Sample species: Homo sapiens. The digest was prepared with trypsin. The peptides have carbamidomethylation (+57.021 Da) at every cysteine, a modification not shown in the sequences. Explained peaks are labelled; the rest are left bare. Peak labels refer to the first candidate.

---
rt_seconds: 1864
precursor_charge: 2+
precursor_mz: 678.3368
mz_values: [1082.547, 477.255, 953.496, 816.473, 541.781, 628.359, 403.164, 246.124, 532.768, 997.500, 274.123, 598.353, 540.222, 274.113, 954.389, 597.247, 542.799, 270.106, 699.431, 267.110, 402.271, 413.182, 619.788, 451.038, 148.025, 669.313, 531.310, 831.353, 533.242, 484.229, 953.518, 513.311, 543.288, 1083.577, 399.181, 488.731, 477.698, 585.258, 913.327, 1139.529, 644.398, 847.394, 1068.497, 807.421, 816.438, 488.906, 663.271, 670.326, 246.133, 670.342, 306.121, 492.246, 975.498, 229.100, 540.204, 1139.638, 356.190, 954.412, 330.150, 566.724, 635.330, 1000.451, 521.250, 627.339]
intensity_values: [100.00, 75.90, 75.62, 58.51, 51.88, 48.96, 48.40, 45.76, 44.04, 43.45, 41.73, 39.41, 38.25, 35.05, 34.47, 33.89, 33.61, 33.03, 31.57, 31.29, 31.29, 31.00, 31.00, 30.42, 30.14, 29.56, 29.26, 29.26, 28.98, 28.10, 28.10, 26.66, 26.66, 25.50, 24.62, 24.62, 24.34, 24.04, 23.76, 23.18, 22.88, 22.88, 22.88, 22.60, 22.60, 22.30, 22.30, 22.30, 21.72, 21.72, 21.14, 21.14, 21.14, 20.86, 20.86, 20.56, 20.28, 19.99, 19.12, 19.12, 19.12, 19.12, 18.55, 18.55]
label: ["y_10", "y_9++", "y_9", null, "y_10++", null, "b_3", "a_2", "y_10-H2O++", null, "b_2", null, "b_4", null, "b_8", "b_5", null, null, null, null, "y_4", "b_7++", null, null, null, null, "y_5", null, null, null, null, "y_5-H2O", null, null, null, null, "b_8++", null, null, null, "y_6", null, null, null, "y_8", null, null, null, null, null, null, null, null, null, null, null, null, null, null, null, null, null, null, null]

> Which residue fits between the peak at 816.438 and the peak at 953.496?
Observed 137.058, residue mass 137.059, matched to histidine (H).

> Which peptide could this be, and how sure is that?
CIEHGDLELAAK
Reliability: firm, 99%